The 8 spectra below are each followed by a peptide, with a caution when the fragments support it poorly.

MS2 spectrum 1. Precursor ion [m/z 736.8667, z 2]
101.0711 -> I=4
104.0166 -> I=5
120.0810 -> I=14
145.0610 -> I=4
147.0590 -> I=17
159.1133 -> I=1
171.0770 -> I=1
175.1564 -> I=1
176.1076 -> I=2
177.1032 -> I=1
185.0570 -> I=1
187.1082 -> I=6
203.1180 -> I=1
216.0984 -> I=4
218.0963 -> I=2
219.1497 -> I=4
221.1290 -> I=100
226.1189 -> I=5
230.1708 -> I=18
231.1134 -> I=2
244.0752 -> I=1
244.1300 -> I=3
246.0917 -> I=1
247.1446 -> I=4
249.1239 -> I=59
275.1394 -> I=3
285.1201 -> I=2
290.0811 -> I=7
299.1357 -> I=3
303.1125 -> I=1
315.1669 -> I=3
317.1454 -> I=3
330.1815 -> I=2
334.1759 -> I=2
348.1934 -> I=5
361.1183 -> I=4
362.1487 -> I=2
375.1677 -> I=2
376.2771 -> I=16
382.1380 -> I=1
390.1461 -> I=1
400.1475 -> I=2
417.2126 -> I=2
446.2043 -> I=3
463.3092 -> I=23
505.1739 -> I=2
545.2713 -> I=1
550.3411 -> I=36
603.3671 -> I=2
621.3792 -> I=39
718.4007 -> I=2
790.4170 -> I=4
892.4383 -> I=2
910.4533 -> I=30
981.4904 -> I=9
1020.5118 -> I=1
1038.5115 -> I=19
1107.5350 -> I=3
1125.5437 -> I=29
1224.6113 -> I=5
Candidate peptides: {"TFVSGAC(pam)DASSK(tmt)": 0.99}
Modified residues: propionamide on C7 and a TMT 6/10/11-plex tag on K12
Explained intensity: 88%
Bond coverage: 9 of 11
Peak labels:
376.2771  y1
463.3092  y2
550.3411  y3
621.3792  y4
910.4533  y6
981.4904  y7
1038.5115  y8
1125.5437  y9
1224.6113  y10
249.1239  b2
348.1934  b3
603.3671  y4-H2O
718.4007  y5-H2O
892.4383  y6-H2O
1107.5350  y9-H2O
231.1134  b2-H2O
330.1815  b3-H2O
417.2126  b4-H2O
545.2713  b6-H2O
221.1290  a2
145.0610  internal-SG
159.1133  internal-VS-CO
187.1082  internal-VS
216.0984  internal-SGA
218.0963  internal-AC(pam)-CO
219.1497  internal-FV-CO
226.1189  internal-VSG-H2O
244.1300  internal-VSG
246.0917  internal-AC(pam)
247.1446  internal-FV
290.0811  internal-C(pam)D
303.1125  internal-GAC(pam)
315.1669  internal-VSGA
334.1759  internal-FVS
361.1183  internal-AC(pam)D
390.1461  internal-SGAC(pam)
120.0810  immonium F
230.1708  whole tag

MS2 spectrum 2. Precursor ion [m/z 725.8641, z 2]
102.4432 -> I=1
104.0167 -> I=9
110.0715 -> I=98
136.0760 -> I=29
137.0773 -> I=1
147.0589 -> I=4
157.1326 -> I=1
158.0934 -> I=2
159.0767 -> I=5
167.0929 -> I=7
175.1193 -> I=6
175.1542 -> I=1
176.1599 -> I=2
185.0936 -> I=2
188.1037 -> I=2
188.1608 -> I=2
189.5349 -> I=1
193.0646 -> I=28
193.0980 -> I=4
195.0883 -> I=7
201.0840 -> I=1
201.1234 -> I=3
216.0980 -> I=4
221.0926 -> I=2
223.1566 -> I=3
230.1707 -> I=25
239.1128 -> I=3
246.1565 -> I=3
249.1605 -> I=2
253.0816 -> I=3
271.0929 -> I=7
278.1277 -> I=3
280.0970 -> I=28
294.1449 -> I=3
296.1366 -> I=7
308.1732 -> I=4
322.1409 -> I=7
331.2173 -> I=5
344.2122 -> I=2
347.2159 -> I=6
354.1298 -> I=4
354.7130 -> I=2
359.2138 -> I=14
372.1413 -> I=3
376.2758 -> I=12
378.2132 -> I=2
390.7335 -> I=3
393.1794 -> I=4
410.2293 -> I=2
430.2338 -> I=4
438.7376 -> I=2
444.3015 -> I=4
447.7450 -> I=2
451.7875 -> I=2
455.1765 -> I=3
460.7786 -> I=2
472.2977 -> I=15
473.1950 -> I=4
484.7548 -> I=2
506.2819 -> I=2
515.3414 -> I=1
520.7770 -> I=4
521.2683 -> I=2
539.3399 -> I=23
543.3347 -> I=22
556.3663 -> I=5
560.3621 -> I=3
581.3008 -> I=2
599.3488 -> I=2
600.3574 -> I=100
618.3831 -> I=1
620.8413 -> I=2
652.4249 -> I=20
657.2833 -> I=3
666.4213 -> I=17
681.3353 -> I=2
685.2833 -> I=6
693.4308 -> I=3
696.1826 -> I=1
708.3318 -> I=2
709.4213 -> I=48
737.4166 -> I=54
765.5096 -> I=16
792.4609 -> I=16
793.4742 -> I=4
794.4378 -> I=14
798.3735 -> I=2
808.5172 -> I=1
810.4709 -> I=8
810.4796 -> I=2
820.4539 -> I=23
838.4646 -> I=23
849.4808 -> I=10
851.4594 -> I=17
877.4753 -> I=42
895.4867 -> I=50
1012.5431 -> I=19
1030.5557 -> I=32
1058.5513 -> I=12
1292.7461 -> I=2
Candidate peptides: {"(tmt)-ELAGHTGYLSC(pam)": 0.99}
Modified residues: a TMT 6/10/11-plex tag on the N-terminus and propionamide on C11
Explained intensity: 69%
Bond coverage: 10 of 10
Cleavage: one end was not made by the enzyme
Peak labels:
193.0646  y1
280.0970  y2
393.1794  y3
359.2138  b1
472.2977  b2
543.3347  b3
600.3574  b4
737.4166  b5
838.4646  b6
895.4867  b7
1058.5513  b8
820.4539  b6-H2O
877.4753  b7-H2O
520.7770  b8-H2O²⁺
331.2173  a1
444.3015  a2
515.3414  a3
709.4213  a5
810.4709  a6
1030.5557  a8
159.0767  internal-TG
167.0929  internal-GH-CO
193.0980  internal-GY-CO
195.0883  internal-GH
201.1234  internal-LS
221.0926  internal-GY
239.1128  internal-HT
278.1277  internal-GHT-H2O
296.1366  internal-GHT
322.1409  internal-TGY
110.0715  immonium H
136.0760  immonium Y
230.1707  whole tag
137.0773  immonium Y 13C

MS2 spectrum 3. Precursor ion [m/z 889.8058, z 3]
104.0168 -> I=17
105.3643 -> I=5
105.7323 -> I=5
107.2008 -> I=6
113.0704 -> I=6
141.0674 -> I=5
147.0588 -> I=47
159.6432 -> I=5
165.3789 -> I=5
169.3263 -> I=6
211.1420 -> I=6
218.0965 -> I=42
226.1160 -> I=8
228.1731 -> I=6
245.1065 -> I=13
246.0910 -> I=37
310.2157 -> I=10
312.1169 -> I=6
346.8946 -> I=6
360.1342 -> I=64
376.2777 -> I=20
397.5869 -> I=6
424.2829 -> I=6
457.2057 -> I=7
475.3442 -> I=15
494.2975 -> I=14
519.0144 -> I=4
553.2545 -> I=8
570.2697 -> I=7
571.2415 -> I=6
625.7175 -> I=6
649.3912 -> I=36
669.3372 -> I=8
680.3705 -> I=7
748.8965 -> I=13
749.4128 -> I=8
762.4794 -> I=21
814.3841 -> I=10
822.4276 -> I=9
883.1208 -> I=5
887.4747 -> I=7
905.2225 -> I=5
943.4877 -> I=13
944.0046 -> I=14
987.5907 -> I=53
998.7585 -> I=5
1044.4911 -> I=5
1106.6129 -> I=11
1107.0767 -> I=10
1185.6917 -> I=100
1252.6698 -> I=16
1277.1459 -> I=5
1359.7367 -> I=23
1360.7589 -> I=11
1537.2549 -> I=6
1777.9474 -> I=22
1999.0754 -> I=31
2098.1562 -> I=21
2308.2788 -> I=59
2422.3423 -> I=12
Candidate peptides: {"C(pam)ANPLVLLEFHC(pam)PTPQIC(pam)VK(tmt)": 0.99}
Modified residues: propionamide on C1, propionamide on C12, propionamide on C18 and a TMT 6/10/11-plex tag on K20
Explained intensity: 71%
Bond coverage: 14 of 19
Peak labels:
376.2777  y1
475.3442  y2
649.3912  y3
762.4794  y4
987.5907  y6
494.2975  y6²⁺
1185.6917  y8
1359.7367  y9
680.3705  y9²⁺
748.8965  y10²⁺
822.4276  y11²⁺
943.4877  y13²⁺
1999.0754  y14
2098.1562  y15
2308.2788  y17
2422.3423  y18
246.0910  b2
360.1342  b3
570.2697  b5
669.3372  b6
553.2545  b5-NH3
147.0588  a1
218.0965  a2
310.2157  internal-PLV

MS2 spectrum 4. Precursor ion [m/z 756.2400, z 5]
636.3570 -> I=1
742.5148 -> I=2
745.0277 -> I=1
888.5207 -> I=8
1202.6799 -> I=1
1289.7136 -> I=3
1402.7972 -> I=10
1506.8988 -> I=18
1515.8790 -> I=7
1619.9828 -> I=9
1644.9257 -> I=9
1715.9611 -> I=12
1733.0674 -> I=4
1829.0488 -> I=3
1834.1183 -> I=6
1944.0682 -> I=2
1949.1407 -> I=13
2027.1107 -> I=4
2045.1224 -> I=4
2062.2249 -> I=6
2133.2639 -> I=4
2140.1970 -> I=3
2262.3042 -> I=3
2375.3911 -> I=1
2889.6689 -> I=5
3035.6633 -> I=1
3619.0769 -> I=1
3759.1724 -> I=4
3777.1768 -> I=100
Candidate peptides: {"(tmt)-K(tmt)EGN(deam)ASGVSLLEALDTILPPTRPTDK(tmt)PLR": 0.90}
Modified residues: a TMT 6/10/11-plex tag on the N-terminus, a TMT 6/10/11-plex tag on K1, deamidation on N4 and a TMT 6/10/11-plex tag on K26
Explained intensity: 97%
Bond coverage: 13 of 28
Peak labels:
742.5148  y4
1506.8988  y11
1619.9828  y12
1733.0674  y13
1834.1183  y14
1949.1407  y15
2062.2249  y16
2133.2639  y17
2262.3042  y18
2375.3911  y19
2889.6689  y25
888.5207  b4
1202.6799  b8
1289.7136  b9
1402.7972  b10
1515.8790  b11
1644.9257  b12
1715.9611  b13
1829.0488  b14
1944.0682  b15
2045.1224  b16
3035.6633  b25
636.3570  b9-H2O²⁺
2027.1107  b16-H2O
2140.1970  b17-H2O
3777.1768  precursor

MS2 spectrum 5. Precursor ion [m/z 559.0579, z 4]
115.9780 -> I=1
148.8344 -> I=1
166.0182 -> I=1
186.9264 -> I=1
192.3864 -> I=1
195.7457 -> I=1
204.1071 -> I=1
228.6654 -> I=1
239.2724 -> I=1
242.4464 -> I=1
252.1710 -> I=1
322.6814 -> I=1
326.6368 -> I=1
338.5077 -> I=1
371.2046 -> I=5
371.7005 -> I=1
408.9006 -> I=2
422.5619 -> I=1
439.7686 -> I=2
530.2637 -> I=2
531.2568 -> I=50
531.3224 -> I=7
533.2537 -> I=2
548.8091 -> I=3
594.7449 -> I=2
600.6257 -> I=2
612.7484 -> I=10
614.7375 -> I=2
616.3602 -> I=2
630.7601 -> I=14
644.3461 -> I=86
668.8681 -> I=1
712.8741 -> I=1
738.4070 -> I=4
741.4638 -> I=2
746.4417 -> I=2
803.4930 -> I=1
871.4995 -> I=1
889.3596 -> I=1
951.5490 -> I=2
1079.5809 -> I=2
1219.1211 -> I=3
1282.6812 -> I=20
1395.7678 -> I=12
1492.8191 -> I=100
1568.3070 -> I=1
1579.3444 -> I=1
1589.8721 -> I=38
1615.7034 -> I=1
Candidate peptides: {"(tmt)-EGDLPPLWW(diox)HIVTRPR": 0.85, "something unlisted": 0.15}
Modified residues: a TMT 6/10/11-plex tag on the N-terminus and dioxidation on W9
Explained intensity: 80%
Bond coverage: 8 of 15
Peak labels:
741.4638  y6
439.7686  y7²⁺
548.8091  y8²⁺
1282.6812  y9
1395.7678  y10
1492.8191  y11
1589.8721  y12
531.2568  b3
644.3461  b4
951.5490  b7
1079.5809  y8-NH3
738.4070  y11-NH3²⁺

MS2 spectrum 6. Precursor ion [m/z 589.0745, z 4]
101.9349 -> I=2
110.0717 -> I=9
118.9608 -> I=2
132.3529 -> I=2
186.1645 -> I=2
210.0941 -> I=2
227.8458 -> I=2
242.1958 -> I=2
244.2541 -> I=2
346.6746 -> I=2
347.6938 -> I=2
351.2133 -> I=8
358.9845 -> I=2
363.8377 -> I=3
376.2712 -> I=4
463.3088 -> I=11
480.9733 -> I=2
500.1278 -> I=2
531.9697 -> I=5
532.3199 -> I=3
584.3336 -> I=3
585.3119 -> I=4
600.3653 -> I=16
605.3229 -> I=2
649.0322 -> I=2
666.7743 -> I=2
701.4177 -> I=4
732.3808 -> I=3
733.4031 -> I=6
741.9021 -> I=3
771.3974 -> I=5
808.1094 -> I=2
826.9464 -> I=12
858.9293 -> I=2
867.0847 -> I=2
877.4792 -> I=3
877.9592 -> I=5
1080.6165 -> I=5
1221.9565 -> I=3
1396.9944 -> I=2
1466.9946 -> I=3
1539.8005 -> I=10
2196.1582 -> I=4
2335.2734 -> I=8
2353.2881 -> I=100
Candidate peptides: {"(tmt)-K(tmt)YNTDC(pam)VQ(deam)GLTHSK(tmt)": 0.80, "(tmt)-K(tmt)YN(deam)TDC(pam)VQGLTHSK(tmt)": 0.05, "something unlisted": 0.15}
Localization is not certain.
Peak labels for the leading candidate:
463.3088  y2
600.3653  y3
701.4177  y4
351.2133  y4²⁺
1080.6165  b5
741.9021  b8²⁺
1539.8005  b9
826.9464  b10²⁺
877.4792  b11²⁺
2353.2881  precursor
110.0717  immonium H

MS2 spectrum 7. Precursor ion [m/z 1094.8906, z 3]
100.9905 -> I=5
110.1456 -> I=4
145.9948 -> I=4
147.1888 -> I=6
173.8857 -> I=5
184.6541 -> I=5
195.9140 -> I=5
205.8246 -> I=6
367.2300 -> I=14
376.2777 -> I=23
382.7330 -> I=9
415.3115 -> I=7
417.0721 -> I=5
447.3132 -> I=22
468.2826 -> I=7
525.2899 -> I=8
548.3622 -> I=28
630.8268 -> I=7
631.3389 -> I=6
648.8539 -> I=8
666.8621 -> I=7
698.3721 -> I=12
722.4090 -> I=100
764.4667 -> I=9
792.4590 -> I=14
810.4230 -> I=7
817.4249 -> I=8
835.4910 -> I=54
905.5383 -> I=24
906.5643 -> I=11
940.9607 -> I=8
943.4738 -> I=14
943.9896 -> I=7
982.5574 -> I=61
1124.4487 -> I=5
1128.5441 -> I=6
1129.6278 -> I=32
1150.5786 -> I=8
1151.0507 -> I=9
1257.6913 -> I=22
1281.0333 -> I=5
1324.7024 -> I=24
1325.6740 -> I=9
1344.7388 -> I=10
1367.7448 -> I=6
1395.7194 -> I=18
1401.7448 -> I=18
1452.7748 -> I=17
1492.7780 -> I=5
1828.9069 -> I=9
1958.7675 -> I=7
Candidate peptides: {"(tmt)-HTGPGILSM(ox)ANAGPNTN(deam)GSQFFIC(pam)TAK(tmt) as its M+2 isotope": 0.80, "(tmt)-HTGPGILSM(ox)ANAGPN(deam)TNGSQFFIC(pam)TAK(tmt) as its M+2 isotope": 0.10}
Peak labels for the leading candidate:
376.2777  y1
447.3132  y2
548.3622  y3
722.4090  y4
835.4910  y5
982.5574  y6
1129.6278  y7
1257.6913  y8
1344.7388  y9
1401.7448  y10
1828.9069  y14
943.4738  y15²⁺
367.2300  b1
468.2826  b2
525.2899  b3
792.4590  b6
905.5383  b7
1324.7024  b11
1395.7194  b12
698.3721  b12²⁺
1452.7748  b13
764.4667  a6

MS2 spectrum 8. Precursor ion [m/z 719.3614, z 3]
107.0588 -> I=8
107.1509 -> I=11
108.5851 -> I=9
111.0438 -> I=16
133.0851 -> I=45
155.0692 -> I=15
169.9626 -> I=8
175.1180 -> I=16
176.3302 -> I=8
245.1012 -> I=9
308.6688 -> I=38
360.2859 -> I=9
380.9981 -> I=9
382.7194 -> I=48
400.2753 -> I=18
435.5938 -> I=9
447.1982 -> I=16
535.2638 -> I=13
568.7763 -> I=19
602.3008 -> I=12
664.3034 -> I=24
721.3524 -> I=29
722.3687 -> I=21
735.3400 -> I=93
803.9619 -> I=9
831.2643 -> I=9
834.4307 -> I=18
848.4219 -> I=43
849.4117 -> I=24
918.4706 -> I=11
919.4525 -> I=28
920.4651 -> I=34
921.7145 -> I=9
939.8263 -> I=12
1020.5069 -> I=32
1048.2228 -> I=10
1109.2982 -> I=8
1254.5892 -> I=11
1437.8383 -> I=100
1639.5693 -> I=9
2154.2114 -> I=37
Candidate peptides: {"(tmt)-AVC(pam)M(ox)LSNTTAIAEAW(diox)AR": 0.85, "something unlisted": 0.15}
Modified residues: a TMT 6/10/11-plex tag on the N-terminus, propionamide on C3, oxidation on M4 and dioxidation on W15
Explained intensity: 36%
Bond coverage: 10 of 16
Peak labels:
175.1180  y1
535.2638  y4
664.3034  y5
735.3400  y6
848.4219  y7
919.4525  y8
1020.5069  y9
400.2753  b2
721.3524  b4
834.4307  b5
447.1982  y3-NH3

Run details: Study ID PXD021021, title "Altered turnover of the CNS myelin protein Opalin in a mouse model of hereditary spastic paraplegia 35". Sampled organism(s): Mus musculus. enzyme=trypsin. What were the spectra measured on? LTQ Orbitrap Velos. Processing: isotope clusters collapsed and converted to charge 1; other peaks left as measured.